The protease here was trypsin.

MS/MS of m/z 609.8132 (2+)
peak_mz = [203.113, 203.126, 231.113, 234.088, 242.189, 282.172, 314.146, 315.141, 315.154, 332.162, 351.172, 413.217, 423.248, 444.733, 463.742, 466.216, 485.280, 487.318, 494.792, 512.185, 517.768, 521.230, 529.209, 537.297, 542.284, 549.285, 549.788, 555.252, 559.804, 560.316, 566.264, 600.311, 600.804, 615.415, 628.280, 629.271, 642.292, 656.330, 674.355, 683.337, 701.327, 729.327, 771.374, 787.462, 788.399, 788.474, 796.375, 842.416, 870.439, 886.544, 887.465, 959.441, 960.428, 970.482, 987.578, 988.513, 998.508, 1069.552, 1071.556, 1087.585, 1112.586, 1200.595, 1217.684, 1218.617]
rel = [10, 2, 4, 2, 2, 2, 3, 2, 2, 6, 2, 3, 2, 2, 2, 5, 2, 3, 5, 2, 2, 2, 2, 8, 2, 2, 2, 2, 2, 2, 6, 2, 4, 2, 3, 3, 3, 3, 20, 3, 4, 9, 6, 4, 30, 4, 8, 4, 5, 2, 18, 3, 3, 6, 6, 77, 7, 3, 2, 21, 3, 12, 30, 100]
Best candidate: MVTVNHNYLK [99%]
Calculated monoisotopic mass: 1217.6227 Da
Precursor mass error: -8.9 ppm
Explained intensity: 64%
Order taken from the database: L9-K10
Peak assignments: 537.297 (y4); 674.355 (y5); 788.399 (y6); 887.465 (y7); 988.513 (y8); 1087.585 (y9); 231.113 (b2); 332.162 (b3); 796.375 (b7); 959.441 (b8); 771.374 (y6-NH3); 870.439 (y7-NH3); 1069.552 (y9-H2O); 314.146 (b3-H2O); 413.217 (b4-H2O); 600.804 (parent-H2O 2+); 1218.617 (parent); 351.172 (int. VNH); 529.209 (int. NHNY)